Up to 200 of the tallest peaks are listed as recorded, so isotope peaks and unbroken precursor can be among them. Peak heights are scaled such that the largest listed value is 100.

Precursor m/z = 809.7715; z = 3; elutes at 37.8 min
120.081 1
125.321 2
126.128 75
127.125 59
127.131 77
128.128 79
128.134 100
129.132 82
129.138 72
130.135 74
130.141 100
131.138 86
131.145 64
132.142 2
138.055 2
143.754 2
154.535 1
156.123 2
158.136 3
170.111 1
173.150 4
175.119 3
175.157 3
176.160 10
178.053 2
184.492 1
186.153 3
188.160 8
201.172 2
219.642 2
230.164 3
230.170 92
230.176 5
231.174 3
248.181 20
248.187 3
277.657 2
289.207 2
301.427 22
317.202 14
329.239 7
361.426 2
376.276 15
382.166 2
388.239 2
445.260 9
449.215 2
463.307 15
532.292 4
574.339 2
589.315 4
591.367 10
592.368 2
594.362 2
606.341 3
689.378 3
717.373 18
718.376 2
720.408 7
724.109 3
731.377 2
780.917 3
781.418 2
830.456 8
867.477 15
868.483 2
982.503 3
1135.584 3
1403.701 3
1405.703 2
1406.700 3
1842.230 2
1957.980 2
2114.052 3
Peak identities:
  376.28 y1
  463.31 y2
  591.37 y3
  720.41 y4
  867.48 y5
  982.50 y6
  317.20 b1
  445.26 b2
  532.29 b3
  589.32 b4
  717.37 b5
  830.46 b6
  594.36 b7++
  780.92 b10++
  574.34 y3-NH3
  289.21 a1
  689.38 a5
  731.38 internal-K[+229.1629]EED
  120.08 F immonium
  230.17 whole tag
  126.13 tag reporter
  127.13 tag reporter
  127.13 tag reporter
  128.13 tag reporter
  128.13 tag reporter
  129.13 tag reporter
  129.14 tag reporter
  130.14 tag reporter
  130.14 tag reporter
  131.14 tag reporter
  131.15 tag reporter
  132.14 tag reporter isotope
  231.17 whole tag isotope
  592.37 y3 isotope
  718.38 b5 isotope
  781.42 b10++ isotope
  868.48 y5 isotope
Likeliest peptide: [+229.1629]-SQSGQIK[+229.1629]EEDFEQSK[+229.1629] - confident
Calculated monoisotopic mass: 2426.2898 Da
Error: +1.2 ppm
Share of listed intensity explained: 89%
From protein: Transcription factor 20 (Tcf20, Q9EPQ8)
Protein positions: 952-966
Residues whose order the peaks leave open: none

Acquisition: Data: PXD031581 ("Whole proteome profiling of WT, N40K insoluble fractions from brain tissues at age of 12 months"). Species: Mus musculus. The sample: run type: fraction series; material: hippocampus; time: 12 months of age; extract: RIPA-insoluble fraction (8 M urea, 2% SDS); tmt mix: wild type and N40K transgenic; fraction: 30. The proteins underwent trypsin digestion. Instrument: Q Exactive HF, HCD.